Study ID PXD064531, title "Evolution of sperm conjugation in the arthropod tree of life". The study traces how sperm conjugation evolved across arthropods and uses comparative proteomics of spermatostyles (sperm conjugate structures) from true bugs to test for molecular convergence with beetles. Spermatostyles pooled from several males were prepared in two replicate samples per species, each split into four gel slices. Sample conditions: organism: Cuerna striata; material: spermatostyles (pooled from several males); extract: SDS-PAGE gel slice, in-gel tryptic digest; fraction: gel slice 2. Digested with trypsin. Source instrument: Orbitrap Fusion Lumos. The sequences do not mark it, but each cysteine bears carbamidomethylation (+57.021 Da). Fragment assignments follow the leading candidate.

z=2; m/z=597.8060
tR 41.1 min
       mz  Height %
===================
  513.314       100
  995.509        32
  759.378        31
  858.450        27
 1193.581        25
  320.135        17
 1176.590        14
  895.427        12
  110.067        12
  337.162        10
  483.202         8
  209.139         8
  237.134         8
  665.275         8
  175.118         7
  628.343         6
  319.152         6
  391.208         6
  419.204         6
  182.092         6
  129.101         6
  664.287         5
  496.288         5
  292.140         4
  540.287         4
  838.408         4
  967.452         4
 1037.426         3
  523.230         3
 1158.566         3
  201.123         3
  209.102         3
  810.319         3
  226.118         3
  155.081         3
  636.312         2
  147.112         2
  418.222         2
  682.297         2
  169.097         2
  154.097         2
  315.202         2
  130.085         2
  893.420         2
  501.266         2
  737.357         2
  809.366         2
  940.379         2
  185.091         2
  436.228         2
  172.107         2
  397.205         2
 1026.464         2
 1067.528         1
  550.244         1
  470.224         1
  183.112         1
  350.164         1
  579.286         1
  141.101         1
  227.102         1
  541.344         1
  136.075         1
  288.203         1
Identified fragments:
ion	m/z
y1	175.118
y2	288.203
y4	513.314
y5	628.343
y6	759.378
y7	858.450
y8	995.509
b3	337.162
b4	436.228
b6	682.297
y4-NH3	496.288
b2-H2O	182.092
b3-H2O	319.152
b3-NH3	320.135
b4-H2O	418.222
b4-NH3	419.204
b5-NH3	550.244
b6-H2O	664.287
b6-NH3	665.275
a2	172.107
internal AH	209.102
internal HV-CO	209.139
internal PQ	226.118
internal HV	237.134
internal HVMD	483.202
Candidate peptides: {"QAHVMDPQLR": "near certain"}
Mods: none; Calculated mass: 1193.5975 Da; Share of listed intensity explained: 67%; Cleavages seen: 7 of 9; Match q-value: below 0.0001; Precursor neutral mass: 1193.597 Da; Order taken from the database: Q1-A2, P7-Q8